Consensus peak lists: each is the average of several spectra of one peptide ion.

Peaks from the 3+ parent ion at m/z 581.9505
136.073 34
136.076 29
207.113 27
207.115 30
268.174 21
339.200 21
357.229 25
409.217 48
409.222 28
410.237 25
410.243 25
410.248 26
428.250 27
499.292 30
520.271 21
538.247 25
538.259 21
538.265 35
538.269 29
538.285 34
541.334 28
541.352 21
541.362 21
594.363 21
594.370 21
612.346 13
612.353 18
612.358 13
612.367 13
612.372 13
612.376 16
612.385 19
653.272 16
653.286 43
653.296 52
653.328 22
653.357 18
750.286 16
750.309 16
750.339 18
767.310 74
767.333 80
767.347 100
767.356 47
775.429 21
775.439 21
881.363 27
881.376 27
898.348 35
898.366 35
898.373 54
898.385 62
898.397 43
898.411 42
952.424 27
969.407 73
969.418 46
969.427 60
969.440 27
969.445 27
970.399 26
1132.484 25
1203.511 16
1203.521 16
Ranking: {"AALTALAYAMNDEFSR": 0.99}
Formula: C76H118N20O25S; Monoisotopic mass: 1742.8298 Da; Cleavages seen: 9 of 15
Ion assignments: 136.076 is imm. Y | 339.200 is b4-H2O | 409.217 is y3 | 410.237 is b5-H2O | 428.250 is b5 | 538.265 is y4 | 541.334 is b6 | 594.363 is b7-H2O | 612.372 is b7 | 653.286 is y5 | 750.309 is y6-NH3 | 767.333 is y6 | 775.439 is b8 | 898.373 is y7 | 969.407 is y8 | 1132.484 is y9 | 1203.511 is y10

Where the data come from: The sample originates from Zea mays. Frag. method: CID.